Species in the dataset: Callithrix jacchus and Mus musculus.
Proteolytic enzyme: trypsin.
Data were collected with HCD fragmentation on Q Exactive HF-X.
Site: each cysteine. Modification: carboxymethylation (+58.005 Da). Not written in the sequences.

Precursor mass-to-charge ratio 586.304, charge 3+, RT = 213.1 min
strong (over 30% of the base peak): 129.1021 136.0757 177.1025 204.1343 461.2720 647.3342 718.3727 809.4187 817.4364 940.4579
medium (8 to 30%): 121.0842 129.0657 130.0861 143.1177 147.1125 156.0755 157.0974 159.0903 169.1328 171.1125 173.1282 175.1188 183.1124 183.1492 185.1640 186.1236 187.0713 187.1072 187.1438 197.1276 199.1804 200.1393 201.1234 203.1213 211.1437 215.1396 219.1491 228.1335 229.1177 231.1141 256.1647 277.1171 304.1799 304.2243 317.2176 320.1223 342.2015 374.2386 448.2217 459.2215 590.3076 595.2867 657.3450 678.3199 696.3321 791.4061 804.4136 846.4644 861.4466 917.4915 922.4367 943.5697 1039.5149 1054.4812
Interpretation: KGFDFTLMVAGESGLGK
Probability: 50%
Next best: KGFDFTIMVAGESGLGK 50%
Annotation, assuming the first:
| m/z | ion |
|---|---|
| 718.3727 | y8 |
| 647.3342 | y7 |
| 809.4187 | b7 |
| 940.4579 | b8 |
| 129.1021 | y1-H2O |
| 204.1343 | y2 |
| 461.2720 | y5 |
| 817.4364 | y9 |
| 696.3321 | b6 |
| 147.1125 | y1 |
| 143.1177 | internal-VA-CO |
| 203.1213 | internal-MV-CO |
| 374.2386 | y4 |
| 215.1396 | internal-TL |
| 187.1438 | internal-TL-CO |
| 678.3199 | b6-H2O |
| 130.0861 | y1-NH3 |
| 171.1125 | internal-VA |
| 317.2176 | y3 |
| 590.3076 | y6 |
| 791.4061 | b7-H2O |
| 595.2867 | b5 |
| 129.0657 | internal-AG |
| 228.1335 | internal-VAG |
| 187.1072 | y2-NH3 |
| 231.1141 | internal-MV |
| 186.1236 | b2 |
| 187.0713 | internal-GE |
| 320.1223 | internal-GFD |
| 448.2217 | b4 |
| 197.1276 | internal-TL-H2O |